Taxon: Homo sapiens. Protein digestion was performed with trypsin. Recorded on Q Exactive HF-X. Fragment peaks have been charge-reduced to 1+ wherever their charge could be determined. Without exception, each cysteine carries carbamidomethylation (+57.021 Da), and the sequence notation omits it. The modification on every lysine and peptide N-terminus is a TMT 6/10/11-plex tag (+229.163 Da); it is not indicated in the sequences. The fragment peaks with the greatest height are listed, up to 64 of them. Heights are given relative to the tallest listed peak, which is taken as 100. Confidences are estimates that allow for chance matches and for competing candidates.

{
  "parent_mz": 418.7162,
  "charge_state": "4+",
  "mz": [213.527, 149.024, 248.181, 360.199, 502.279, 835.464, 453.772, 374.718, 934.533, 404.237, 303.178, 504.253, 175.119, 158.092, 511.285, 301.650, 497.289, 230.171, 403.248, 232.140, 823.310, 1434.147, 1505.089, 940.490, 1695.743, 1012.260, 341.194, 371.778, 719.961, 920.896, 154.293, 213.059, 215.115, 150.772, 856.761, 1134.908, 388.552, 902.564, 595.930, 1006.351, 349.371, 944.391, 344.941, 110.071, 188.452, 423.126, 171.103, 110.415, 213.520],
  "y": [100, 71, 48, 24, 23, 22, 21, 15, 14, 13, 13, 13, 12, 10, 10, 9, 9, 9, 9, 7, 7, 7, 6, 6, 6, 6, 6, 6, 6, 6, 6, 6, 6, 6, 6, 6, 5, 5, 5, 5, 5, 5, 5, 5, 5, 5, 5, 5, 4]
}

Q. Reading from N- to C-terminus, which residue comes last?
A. That is arginine (R).

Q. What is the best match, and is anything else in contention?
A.
1) RGAFSSVSM(+15.99)SGGAGR (prob. 99%)

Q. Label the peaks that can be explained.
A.
  158.092 y1-NH3
  175.119 y1
  215.115 y2-NH3
  230.171 whole tag
  232.140 y2
  303.178 y3
  360.199 y4
  374.718 b5²⁺
  502.279 b8-H2O²⁺
  504.253 y6
  511.285 b8²⁺
  835.464 b6
  934.533 b7

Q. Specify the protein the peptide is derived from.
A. Keratin, type II cytoskeletal 4 (KRT4, P19013), residues 27 to 41.

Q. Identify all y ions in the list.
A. y1, y2, y3, y4 and y6.